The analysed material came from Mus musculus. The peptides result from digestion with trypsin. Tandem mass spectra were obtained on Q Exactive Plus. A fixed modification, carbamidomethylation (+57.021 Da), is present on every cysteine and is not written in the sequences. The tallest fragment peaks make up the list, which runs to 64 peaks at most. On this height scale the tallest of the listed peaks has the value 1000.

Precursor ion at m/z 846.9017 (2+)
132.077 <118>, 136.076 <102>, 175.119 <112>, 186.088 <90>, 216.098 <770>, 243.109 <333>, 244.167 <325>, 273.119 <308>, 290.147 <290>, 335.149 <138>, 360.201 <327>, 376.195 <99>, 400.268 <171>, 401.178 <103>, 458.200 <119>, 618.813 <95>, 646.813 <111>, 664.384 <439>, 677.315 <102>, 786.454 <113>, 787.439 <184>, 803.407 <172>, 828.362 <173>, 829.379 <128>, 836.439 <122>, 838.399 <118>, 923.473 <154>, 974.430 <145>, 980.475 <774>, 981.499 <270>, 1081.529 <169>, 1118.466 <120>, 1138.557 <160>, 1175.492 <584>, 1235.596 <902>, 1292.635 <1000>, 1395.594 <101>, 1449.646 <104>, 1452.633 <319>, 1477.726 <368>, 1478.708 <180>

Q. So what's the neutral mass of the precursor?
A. That works out to 1691.789 Da: (m/z − 1.00728) × 2.

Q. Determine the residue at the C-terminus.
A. Lysine, i.e. K.

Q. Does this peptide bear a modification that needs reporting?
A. Modifications to report: none.

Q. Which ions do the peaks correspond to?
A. immonium Y 136.076, internal QG 186.088, b2 216.098, internal GQG 243.109, y2 244.167, b3 273.119, y3 400.268, b4 401.178, b5 458.200, y13++ 646.813, y5 664.384, y7 836.439, parent-NH3++ 838.399, y8 923.473, y9 980.475, y10 1081.529, y11 1138.557, y12 1235.596, y13 1292.635, b15 1449.646, y15 1477.726

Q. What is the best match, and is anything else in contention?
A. SQGQGPGTGSGDTYRPK
Assignment confidence: 0.99